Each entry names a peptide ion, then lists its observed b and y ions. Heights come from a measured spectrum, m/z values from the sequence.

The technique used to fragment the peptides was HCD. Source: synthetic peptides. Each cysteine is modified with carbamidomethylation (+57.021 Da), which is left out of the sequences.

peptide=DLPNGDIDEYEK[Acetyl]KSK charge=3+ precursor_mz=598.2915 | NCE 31
147.113:0.06 [y1]
229.118:0.22 [b2]
234.145:0.15 [y2]
266.676:0.03 [y4²⁺]
362.240:0.09 [y3]
412.729:0.10 [y6²⁺]
477.251:0.07 [y7²⁺]
497.235:0.08 [b5]
532.345:0.22 [y4]
534.764:0.03 [y8²⁺]
591.306:0.12 [y9²⁺]
612.262:0.22 [b6]
648.820:0.05 [y10²⁺]
661.388:0.24 [y5]
677.330:0.34 [y11²⁺]
725.346:0.03 [b7]
734.352:0.54 [y12²⁺]
782.878:1.00 [y13²⁺]
824.451:0.18 [y6]
953.494:0.14 [y7]
1068.521:0.31 [y8]
1181.605:0.12 [y9]
1296.632:0.03 [y10]
1353.653:0.13 [y11]
1467.696:0.07 [y12]

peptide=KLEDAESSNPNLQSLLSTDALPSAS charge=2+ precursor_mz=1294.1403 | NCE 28
264.119:0.03 [y3]
361.172:1.00 [y4]
371.229:0.02 [b3]
474.256:0.11 [y5]
486.256:0.02 [b4]
557.293:0.02 [b5]
686.336:0.07 [b6]
773.368:0.04 [b7]
848.400:0.03 [y9]
860.400:0.06 [b8]
870.444:0.08 [b16²⁺]
913.960:0.03 [b17²⁺]
974.443:0.26 [b9]
1021.997:0.07 [b19²⁺]
1057.516:0.14 [b20²⁺]
1114.058:0.06 [b21²⁺]
1185.538:0.03 [b11]
1298.622:0.06 [b12]
1426.681:0.03 [b13]

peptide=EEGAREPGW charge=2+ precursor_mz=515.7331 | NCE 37
205.097:0.32 [y1]
259.092:0.06 [b2]
262.119:0.19 [y2]
359.171:0.30 [y3]
543.252:0.11 [b5]
644.315:0.28 [y5]
672.295:0.07 [b6]
715.352:0.10 [y6]
772.374:1.00 [y7]
826.369:0.13 [b8]
901.416:0.10 [y8]

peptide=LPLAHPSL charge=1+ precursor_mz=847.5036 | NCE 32
211.144:0.15 [b2]
219.134:0.02 [y2]
316.187:0.29 [y3]
324.228:0.10 [b3]
395.265:0.23 [b4]
453.246:0.20 [y4]
524.283:0.09 [y5]
532.324:1.00 [b5]
629.377:0.05 [b6]
637.367:0.03 [y6]
716.409:0.05 [b7]
734.420:0.13 [y7]

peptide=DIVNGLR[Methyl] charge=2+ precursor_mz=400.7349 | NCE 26
189.135:0.37 [y1]
229.118:0.62 [b2]
286.679:0.03 [y5²⁺]
302.219:0.05 [y2]
328.187:0.03 [b3]
359.240:0.51 [y3]
473.283:0.53 [y4]
572.352:1.00 [y5]

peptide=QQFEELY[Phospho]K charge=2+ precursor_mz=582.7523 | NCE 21
147.113:0.11 [y1]
257.124:0.26 [b2]
390.142:0.55 [y2]
404.193:0.05 [b3]
454.694:0.46 [y6²⁺]
503.227:0.56 [y3]
518.723:0.05 [y7²⁺]
533.235:0.01 [b4]
632.269:0.62 [y4]
761.312:0.55 [y5]
775.362:0.01 [b6]
908.380:1.00 [y6]
1018.392:0.04 [b7]
1036.439:0.01 [y7]

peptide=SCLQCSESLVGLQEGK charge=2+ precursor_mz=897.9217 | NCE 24
204.134:0.14 [y2]
248.070:0.36 [b2]
333.177:0.20 [y3]
361.154:0.28 [b3]
461.235:0.35 [y4]
489.213:0.21 [b4]
574.320:0.04 [y5]
631.341:1.00 [y6]
649.243:0.18 [b5]
717.848:0.15 [y13²⁺]
730.409:0.35 [y7]
774.390:0.23 [y14²⁺]
843.493:0.12 [y8]
865.318:0.11 [b7]
930.525:0.29 [y9]
952.350:0.04 [b8]
1059.568:0.20 [y10]
1065.434:0.10 [b9]
1146.600:0.36 [y11]
1164.502:0.32 [b10]
1306.631:0.50 [y12]
1334.608:0.04 [b12]
1434.689:0.18 [y13]
1547.773:0.04 [y14]

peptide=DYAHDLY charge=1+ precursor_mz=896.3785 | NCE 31
182.081:0.02 [y1]
279.098:0.14 [b2]
295.165:0.01 [y2]
350.135:0.04 [b3]
487.194:0.41 [b4]
547.251:0.34 [y4]
602.221:1.00 [b5]
618.288:0.07 [y5]
715.305:0.22 [b6]
781.352:0.02 [y6]